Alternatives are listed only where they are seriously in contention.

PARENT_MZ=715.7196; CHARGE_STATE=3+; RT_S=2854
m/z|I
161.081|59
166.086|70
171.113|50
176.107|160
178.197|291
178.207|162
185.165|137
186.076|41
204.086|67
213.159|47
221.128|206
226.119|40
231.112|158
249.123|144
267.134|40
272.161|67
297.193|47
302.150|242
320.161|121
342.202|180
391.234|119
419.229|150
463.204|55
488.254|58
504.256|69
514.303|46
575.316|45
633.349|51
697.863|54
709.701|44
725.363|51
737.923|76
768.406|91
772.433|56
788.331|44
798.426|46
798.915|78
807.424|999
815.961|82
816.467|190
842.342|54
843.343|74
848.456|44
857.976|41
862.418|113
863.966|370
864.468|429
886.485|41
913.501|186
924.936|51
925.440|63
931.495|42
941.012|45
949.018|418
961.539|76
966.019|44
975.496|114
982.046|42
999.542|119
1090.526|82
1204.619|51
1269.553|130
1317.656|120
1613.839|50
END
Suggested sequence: FTAVLPAKNIDLHRSQSTF
Probability: 99%
Mods: none | Chemical formula: C97H153N27O28 | Monoisotopic mass: 2144.1378 Da | Precursor error: -0.4 ppm | Organism: Physcomitrium patens | Order not shown by the fragments: P6-K8, N9-I10, R14-S17
Fragment assignments: 166.086 -> y1 +F, 267.134 -> y2 +T, 725.363 -> y6, 862.418 -> y7 +H, 975.496 -> y8 +L, 488.254 -> y8(2+), 1090.526 -> y9 +D, 1317.656 -> y11 +NI, 1613.839 -> y14 +PAK, 807.424 -> y14(2+), 863.966 -> y15(2+) +L, 913.501 -> y16(2+) +V, 949.018 -> y17(2+) +A, 999.542 -> y18(2+) +T, 249.123 -> b2 +FT, 320.161 -> b3 +A, 419.229 -> b4 +V, 798.426 -> y14-H2O(2+), 798.915 -> y14-NH3(2+), 231.112 -> b2-H2O, 302.150 -> b3-H2O, 514.303 -> b5-H2O, 931.495 -> b17-NH3(2+), 221.128 -> a2, 391.234 -> a4, 171.113 -> internal-AV, 185.165 -> internal-VL-CO, 213.159 -> internal-VL, 272.161 -> internal-TAV, 297.193 -> internal-PAK, 342.202 -> internal-IDL, 864.468 -> y15(2+) isotope

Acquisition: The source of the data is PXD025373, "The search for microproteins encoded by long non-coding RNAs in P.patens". Sample origin: Physcomitrium patens. The sample: material: gametophore; extract: endogenous peptides. A protease was not used on the sample before the peptides were measured. Setup: Q Exactive HF, HCD.